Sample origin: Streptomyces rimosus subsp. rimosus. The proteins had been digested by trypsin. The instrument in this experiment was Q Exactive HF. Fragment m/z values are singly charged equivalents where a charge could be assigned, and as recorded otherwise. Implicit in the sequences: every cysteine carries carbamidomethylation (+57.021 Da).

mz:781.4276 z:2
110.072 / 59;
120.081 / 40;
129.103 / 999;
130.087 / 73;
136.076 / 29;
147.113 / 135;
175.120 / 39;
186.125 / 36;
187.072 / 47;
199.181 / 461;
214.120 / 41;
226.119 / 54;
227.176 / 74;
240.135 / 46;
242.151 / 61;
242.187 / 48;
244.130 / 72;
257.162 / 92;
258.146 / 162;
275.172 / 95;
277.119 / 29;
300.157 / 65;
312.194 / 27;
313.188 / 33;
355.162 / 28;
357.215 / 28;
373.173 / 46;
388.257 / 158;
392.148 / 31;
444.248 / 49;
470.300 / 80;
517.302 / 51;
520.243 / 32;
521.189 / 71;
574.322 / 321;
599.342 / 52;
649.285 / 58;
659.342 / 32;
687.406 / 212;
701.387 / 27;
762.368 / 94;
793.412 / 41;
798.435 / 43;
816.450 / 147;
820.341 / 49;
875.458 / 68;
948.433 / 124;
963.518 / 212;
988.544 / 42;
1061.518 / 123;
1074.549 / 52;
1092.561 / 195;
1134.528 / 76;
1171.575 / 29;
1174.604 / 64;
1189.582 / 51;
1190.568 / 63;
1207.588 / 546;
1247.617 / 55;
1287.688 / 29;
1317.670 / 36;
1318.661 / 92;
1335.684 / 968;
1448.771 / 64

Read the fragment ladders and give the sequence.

Converting the precursor at m/z 781.4276 (2+) to neutral mass gives 1560.841 Da.

y series, C-terminal end first, starting from the mass of water plus a proton (19.018):
y1 147.113: +128.095 = K
y2 275.172: +128.059 = Q
y3 388.257: +113.085 = L/I
y4 517.302: +129.045 = E
y5 574.322: +57.020 = G
y6 687.406: +113.084 = L/I
y7 816.450: +129.044 = E
y8 963.518: +147.068 = F
y9 1092.561: +129.043 = E
y10 1207.588: +115.027 = D
y11 1335.684: +128.096 = K
y12 1448.771: +113.087 = L/I
From the last y ion up to MH+: 113.08 = L/I

b ions in order from the N-terminus, measured from a proton (1.007):
b2 227.176: +226.169 = possibly L/I + L/I
b4 470.300: +243.124 = a gap that could be D + K, or R + S
b5 599.342: +129.042 = E
b7 875.458: +276.116 = a gap that could be E + F
b8 988.544: +113.086 = L/I
b? 1174.604: +186.060 = a gap that could be W, or A + D, or E + G
b? 1287.688: +113.084 = L/I
Interval from the last b ion to the full peptide (MH+ less H2O): 256.15 = a gap that could be K + Q

The peptide matched here is LIKDEFEIGELQK; its mass is calculated as 1560.840 Da. Caveat: nothing in these steps tells L from I.

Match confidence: firm
Peaks accounted for: 120.081 -> Imm-F; 129.103 -> y1-H2O; 130.087 -> y1-NH3; 147.113 -> y1; 187.072 -> internal-GE; 199.181 -> a2; 227.176 -> b2; 242.151 -> internal-LQ; 242.187 -> internal-IK; 244.130 -> internal-KD; 257.162 -> y2-H2O; 258.146 -> y2-NH3; 275.172 -> y2; 277.119 -> internal-EF; 300.157 -> internal-EIG; 355.162 -> internal-KDE-H2O; 357.215 -> internal-IKD; 373.173 -> internal-KDE; 388.257 -> y3; 392.148 -> internal-DEF; 470.300 -> b4; 517.302 -> y4; 520.243 -> internal-KDEF; 521.189 -> internal-DEFE; 574.322 -> y5; 599.342 -> b5; 659.342 -> y11-H2O^2+; 687.406 -> y6; 798.435 -> y7-H2O; 816.450 -> y7; 875.458 -> b7; 963.518 -> y8; 988.544 -> b8; 1074.549 -> y9-H2O; 1092.561 -> y9; 1174.604 -> b10; 1189.582 -> y10-H2O; 1190.568 -> y10-NH3; 1207.588 -> y10; 1287.688 -> b11; 1317.670 -> y11-H2O; 1318.661 -> y11-NH3; 1335.684 -> y11; 1448.771 -> y12